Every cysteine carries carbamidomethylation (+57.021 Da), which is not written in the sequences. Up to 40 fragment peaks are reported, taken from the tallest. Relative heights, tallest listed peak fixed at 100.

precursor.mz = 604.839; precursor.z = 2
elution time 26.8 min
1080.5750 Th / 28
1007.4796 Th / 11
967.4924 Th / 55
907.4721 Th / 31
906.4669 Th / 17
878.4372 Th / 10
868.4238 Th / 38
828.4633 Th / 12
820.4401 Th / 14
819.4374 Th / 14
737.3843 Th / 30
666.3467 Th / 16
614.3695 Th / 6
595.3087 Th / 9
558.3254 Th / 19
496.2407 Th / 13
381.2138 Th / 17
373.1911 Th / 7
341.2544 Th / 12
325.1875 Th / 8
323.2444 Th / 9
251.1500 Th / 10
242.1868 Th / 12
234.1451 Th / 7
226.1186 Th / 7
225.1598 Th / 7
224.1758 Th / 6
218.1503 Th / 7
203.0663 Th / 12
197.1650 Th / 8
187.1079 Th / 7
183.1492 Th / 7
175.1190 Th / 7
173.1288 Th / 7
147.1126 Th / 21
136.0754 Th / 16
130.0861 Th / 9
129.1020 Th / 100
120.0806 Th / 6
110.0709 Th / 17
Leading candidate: KLVMAAVDYAK (99%)
Mods: none
Explained intensity: 66%
Backbone bonds with an ion: 10 of 10
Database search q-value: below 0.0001
Species: Flavobacterium johnsoniae
Order not shown by the fragments: none
What each peak is: 147.1126 y1, 218.1503 y2, 381.2138 y3, 496.2407 y4, 595.3087 y5, 666.3467 y6, 737.3843 y7, 868.4238 y8, 967.4924 y9, 1080.5750 y10, 242.1868 b2, 341.2544 b3, 614.3695 b6, 828.4633 b8, 129.1020 y1-H2O, 130.0861 y1-NH3, 224.1758 b2-H2O, 225.1598 b2-NH3, 323.2444 b3-H2O, 373.1911 internal VMAA, 136.0754 immonium Y

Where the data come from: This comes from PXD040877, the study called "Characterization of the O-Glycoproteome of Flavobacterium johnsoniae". Taxonomy: Flavobacterium johnsoniae UW101. Experimental condition: strain: UW101; extract: SDS-PAGE gel bands, trypsin digest. Peptides were produced with trypsin as the protease. Instrument = Orbitrap Fusion Lumos.